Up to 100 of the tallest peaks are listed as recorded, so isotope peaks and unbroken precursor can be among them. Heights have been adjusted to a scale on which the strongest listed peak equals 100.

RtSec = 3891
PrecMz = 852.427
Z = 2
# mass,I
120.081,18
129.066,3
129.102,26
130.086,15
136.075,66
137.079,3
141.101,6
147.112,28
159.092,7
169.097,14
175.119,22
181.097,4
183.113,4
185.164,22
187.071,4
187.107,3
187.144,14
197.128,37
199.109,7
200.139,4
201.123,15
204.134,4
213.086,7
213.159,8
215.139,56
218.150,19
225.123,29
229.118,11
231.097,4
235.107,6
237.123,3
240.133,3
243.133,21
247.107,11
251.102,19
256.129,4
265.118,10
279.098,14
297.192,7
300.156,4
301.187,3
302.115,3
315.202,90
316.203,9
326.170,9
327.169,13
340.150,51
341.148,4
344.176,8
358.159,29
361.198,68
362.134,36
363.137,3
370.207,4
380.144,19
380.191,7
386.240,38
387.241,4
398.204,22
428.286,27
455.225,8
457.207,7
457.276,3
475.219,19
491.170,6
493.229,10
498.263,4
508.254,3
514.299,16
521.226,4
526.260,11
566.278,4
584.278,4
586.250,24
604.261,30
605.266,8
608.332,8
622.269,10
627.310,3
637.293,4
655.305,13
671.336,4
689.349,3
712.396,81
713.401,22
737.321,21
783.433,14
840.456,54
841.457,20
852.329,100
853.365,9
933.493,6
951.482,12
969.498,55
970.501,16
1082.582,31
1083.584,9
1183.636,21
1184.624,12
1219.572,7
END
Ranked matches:
1. EIDYTIEGAPTGAAPAK: 0.99
Chemical formula: C75H118N18O27 | Calculated mass: 1702.8414 Da | Neutral mass: 1702.839 Da | Order not fixed by the main ion series: E1-I2, P10-T11
Marked peaks:
147.112	y1
218.150	y2
315.202	y3
386.240	y4
457.276	y5
514.299	y6
712.396	y8
783.433	y9
840.456	y10
969.498	y11
1082.582	y12
1183.636	y13
243.133	b2
358.159	b3
521.226	b4
622.269	b5
129.102	y1-H2O
130.086	y1-NH3
200.139	y2-H2O
201.123	y2-NH3
297.192	y3-H2O
951.482	y11-H2O
225.123	b2-H2O
340.150	b3-H2O
604.261	b5-H2O
215.139	a2
493.229	a4
129.066	internal GA
141.101	internal AP-CO
169.097	internal AP
181.097	internal PT-H2O
187.071	internal EG
199.109	internal PT
229.118	internal ID
237.123	internal YT-CO
240.133	internal AAP
247.107	internal YT-H2O
251.102	internal DY-CO
256.129	internal PTG
265.118	internal YT
279.098	internal DY
300.156	internal IEG
362.134	internal DYT-H2O
380.144	internal DYT
398.204	internal PTGAA
136.075	imm(Y)
137.079	imm(Y) iso1
316.203	y3 iso1
363.137	internal DYT-H2O iso1
387.241	y4 iso1
605.266	b5-H2O iso1
713.401	y8 iso1
841.457	y10 iso1
970.501	y11 iso1
1083.584	y12 iso1

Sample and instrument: Digestion enzyme: trypsin. MS used: Q Exactive HF.